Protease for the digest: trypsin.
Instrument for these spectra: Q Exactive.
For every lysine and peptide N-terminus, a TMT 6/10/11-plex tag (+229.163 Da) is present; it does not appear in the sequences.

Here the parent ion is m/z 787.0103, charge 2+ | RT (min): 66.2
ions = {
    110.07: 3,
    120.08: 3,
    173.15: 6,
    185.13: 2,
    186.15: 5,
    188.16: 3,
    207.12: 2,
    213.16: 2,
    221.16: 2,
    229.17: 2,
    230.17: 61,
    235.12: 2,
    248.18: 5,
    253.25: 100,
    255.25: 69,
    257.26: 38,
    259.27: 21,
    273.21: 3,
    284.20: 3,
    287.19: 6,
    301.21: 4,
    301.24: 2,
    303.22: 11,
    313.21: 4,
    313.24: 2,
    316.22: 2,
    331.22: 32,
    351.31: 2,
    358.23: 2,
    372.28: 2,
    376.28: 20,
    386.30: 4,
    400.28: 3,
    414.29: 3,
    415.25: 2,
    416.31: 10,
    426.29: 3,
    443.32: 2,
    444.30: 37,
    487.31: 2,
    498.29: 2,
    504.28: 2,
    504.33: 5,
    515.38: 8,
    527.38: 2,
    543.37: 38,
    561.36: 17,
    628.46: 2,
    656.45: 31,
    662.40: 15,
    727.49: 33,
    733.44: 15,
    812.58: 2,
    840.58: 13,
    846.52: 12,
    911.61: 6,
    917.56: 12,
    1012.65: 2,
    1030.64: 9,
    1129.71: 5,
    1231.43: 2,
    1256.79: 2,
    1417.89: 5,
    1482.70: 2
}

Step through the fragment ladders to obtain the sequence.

The precursor ion (m/z 787.0103, charge 2+) has a neutral mass of 1572.006 Da.

y ions: C-terminus first, starting mass water plus a proton (19.018):
y1 376.28: +357.26 = K(+229.16)
y2 504.33: +128.05 = Q
y3 561.36: +57.03 = G
y4 662.40: +101.04 = T
y5 733.44: +71.04 = A
y6 846.52: +113.08 = L/I
y7 917.56: +71.04 = A
y8 1030.64: +113.08 = L/I
y9 1129.71: +99.07 = V
From the last y ion up to MH+: 443.30 = possibly L/I + T, after taking off the terminal +229.16

b ions in order from the N-terminus, measured from a proton (1.007):
b1 331.22: +330.21 = T with the terminal +229.16
b2 444.30: +113.08 = L/I
b3 543.37: +99.07 = V
b4 656.45: +113.08 = L/I
b5 727.49: +71.04 = A
b6 840.58: +113.09 = L/I
b7 911.61: +71.03 = A
b8 1012.65: +101.04 = T
MH+ minus water minus the last b ion: 542.35 = an open gap

So the match is TIVLALATGQK, and its mass works out to 1572.002 Da. The mass differences alone cannot distinguish L from I.

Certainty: 99%
Annotation: 185.13 (internal LA); 213.16 (internal IV); 230.17 (intact tag); 284.20 (internal VLA); 303.22 (a1); 331.22 (b1); 376.28 (y1); 415.25 (y6-NH3 2+); 416.31 (a2); 426.29 (b2-H2O); 444.30 (b2); 487.31 (y2-NH3); 504.33 (y2); 515.38 (a3); 543.37 (b3); 561.36 (y3); 628.46 (a4); 656.45 (b4); 662.40 (y4); 727.49 (b5); 733.44 (y5); 812.58 (a6); 840.58 (b6); 846.52 (y6); 911.61 (b7); 917.56 (y7); 1012.65 (b8); 1030.64 (y8); 1129.71 (y9)